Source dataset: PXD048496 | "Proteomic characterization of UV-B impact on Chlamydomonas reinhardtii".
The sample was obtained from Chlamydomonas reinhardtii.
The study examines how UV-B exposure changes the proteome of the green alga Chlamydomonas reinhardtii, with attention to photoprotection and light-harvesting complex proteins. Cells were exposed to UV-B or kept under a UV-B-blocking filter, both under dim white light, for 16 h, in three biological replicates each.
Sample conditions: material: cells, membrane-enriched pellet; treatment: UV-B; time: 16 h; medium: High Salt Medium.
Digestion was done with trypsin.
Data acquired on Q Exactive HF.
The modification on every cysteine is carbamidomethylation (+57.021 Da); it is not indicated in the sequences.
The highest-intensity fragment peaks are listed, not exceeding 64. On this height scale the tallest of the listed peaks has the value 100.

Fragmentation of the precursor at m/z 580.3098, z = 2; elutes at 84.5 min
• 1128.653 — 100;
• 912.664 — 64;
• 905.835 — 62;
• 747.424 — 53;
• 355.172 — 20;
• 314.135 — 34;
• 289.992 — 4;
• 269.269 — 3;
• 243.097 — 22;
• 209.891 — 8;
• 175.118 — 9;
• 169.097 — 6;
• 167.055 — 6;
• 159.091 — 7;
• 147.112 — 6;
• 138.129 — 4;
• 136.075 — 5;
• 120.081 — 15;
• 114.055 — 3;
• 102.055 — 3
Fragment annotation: [(147.112, "y1 +K"), (747.424, "y6"), (114.055, "b1 +(+42.01)-A"), (243.097, "b2 +E"), (314.135, "b3 +A"), (102.055, "immonium E"), (120.081, "immonium F"), (159.091, "immonium W")]
Peptide call: (+42.01)-AEAVPAWVFK
Probability correct: 99%
Competing matches: -
Modifications: acetylation on the N-terminus
Calculated mass: 1158.6073 Da
Mass error: -2.0 ppm
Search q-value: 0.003
Residues the ladder does not order: P5-F9